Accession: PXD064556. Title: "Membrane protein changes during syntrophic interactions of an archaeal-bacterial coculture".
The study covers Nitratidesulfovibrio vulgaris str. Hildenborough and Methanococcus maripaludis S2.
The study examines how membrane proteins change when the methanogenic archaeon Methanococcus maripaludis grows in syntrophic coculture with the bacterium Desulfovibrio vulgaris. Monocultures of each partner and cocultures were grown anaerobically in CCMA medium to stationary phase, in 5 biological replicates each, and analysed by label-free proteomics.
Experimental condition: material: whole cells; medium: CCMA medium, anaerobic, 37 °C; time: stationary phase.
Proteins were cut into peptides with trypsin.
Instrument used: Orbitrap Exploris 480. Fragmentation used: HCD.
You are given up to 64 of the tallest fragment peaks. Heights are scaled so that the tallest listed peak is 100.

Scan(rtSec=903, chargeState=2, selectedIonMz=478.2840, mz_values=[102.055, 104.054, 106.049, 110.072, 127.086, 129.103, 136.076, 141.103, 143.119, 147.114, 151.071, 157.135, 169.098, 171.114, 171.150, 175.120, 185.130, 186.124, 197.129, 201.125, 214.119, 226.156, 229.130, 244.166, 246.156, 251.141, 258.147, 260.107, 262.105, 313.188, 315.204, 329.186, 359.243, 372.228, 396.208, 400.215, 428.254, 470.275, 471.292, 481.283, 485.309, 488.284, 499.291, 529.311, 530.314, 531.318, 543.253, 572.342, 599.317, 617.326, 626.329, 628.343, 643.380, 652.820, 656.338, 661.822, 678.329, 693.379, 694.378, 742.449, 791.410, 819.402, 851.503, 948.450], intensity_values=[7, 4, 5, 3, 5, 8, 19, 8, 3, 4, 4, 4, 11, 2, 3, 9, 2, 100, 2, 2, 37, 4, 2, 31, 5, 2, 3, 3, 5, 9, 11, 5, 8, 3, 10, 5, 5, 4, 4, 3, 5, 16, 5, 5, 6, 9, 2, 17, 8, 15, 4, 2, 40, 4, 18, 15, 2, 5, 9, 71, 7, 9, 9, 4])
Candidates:
1. NVVASGLAPK | confident, 99%
Modified residues: none
Chemical formula: C42H74N12O13
Calculated mass: 954.5498 Da
Error: +3.8 ppm
Share of listed intensity explained: 57%
Bonds covered: 7 of 9
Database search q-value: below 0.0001
Protein match: S-adenosylmethionine synthase (metK, Q729A3)
Protein positions: 291-300
Species: Nitratidesulfovibrio vulgaris
Interpreted peaks:
129.103: y1-H2O+
141.103: internal-AP-CO
143.119: internal-VA-CO
147.114: y1+
169.098: internal-AP
171.114: internal-VA
186.124: a2+
214.119: b2+
226.156: y2-H2O+
244.166: y2+
258.147: internal-VAS
313.188: b3+
315.204: y3+
329.186: internal-ASGL
485.309: y5+
572.342: y6+
643.380: y7+
742.449: y8+
Apparently also in the isolation window: IAREEGYEEIAR (3+), giving y1+ 175.120, b2+ 185.130, y2+ 246.156, y3+ 359.243, b4+ 470.275, y4+ 488.284, b5+ 599.317, y5+ 617.326, b6+ 656.338, b7+ 819.402, b8+ 948.450